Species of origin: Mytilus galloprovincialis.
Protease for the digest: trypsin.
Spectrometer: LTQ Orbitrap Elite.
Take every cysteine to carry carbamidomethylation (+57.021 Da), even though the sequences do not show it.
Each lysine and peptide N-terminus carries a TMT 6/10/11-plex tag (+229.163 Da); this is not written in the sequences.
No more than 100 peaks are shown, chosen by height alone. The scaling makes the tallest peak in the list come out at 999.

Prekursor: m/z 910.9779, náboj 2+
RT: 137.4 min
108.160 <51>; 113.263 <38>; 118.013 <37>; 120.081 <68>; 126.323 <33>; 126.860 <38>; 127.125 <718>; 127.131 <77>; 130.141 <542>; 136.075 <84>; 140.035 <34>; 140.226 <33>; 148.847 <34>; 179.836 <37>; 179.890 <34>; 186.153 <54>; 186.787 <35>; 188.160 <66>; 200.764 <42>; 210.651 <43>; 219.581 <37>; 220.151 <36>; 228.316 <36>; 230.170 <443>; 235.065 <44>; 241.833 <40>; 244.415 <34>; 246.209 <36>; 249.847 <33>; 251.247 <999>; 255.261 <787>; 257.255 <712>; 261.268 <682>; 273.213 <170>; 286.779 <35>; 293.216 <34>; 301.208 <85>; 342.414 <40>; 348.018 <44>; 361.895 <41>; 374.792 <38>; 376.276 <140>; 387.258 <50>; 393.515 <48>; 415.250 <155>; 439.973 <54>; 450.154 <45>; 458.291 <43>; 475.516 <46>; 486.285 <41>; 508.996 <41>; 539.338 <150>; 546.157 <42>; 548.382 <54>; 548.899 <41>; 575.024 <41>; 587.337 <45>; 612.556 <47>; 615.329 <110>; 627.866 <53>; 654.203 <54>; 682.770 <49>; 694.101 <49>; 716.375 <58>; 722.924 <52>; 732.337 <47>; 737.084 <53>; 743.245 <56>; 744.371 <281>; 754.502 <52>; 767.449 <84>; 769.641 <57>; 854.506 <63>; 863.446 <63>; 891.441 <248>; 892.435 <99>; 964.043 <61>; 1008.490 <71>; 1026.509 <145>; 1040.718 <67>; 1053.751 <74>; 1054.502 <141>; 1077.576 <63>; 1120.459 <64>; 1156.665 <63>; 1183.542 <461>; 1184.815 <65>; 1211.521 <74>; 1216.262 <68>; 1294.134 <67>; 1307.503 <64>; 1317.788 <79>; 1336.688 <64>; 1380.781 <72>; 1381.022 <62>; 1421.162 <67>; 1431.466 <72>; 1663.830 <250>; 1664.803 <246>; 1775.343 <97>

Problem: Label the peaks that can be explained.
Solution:
| m/z | ion |
|---|---|
| 120.08 | imm(F) |
| 127.13 | reporter ion |
| 127.13 | reporter ion |
| 130.14 | reporter ion |
| 136.08 | imm(Y) |
| 230.17 | intact tag |
| 273.21 | a_1 |
| 301.21 | b_1 |
| 376.28 | y_1 |
| 387.26 | a_2 |
| 415.25 | b_2 |
| 458.29 | a_3 |
| 486.29 | b_3 |
| 539.34 | y_2 |
| 587.34 | a_4 |
| 615.33 | b_4 |
| 716.38 | a_5 |
| 744.37 | b_5 |
| 767.45 | y_4 |
| 863.45 | a_6 |
| 891.44 | b_6 |
| 1026.51 | a_7 |
| 1054.50 | b_7 |
| 1077.58 | y_6 |
| 1183.54 | b_8 |

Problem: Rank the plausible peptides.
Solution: ANAEEFYEVYK
Assignment confidence: firm